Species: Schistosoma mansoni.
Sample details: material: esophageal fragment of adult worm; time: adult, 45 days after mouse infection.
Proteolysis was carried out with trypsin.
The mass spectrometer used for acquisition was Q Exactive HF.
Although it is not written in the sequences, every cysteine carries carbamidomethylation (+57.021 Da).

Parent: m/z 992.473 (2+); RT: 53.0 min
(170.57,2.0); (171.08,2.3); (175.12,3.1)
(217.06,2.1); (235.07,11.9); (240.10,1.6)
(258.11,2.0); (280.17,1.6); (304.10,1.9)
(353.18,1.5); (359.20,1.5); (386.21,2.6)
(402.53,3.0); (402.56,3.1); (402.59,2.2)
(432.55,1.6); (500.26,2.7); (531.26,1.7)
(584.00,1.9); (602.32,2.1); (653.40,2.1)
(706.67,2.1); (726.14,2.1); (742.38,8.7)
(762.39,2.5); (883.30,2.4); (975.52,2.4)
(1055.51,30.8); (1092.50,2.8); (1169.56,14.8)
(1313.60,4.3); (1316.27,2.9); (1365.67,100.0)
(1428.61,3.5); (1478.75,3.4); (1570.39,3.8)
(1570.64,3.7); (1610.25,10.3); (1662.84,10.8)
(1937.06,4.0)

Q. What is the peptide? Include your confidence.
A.
* M[Oxidation]SSPSLPVNPTDELNPNR: 99%

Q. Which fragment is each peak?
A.
  1365.67 y12+
  1055.51 y9+
  1169.56 y10+
  235.07 b2+
  1662.84 y15+
  742.38 y6+
  1478.75 y13+
  175.12 y1+
  500.26 y4+
  386.21 y3+
  171.08 b2-CH4SO+
  217.06 b2-H2O+
  258.11 b3-CH4SO+
  304.10 b3-H2O+

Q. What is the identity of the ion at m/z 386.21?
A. m/z 386.21 is identified as y3+, representing the last 3 residues (PNR), charge 1+.

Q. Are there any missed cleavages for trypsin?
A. No, none.

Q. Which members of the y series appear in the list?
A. y1, y3, y4, y6, y9, y10, y12, y13 and y15.

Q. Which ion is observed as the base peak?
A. It is y12+ at m/z 1365.67: the last 12 residues (PVNPTDELNPNR), charge 1+.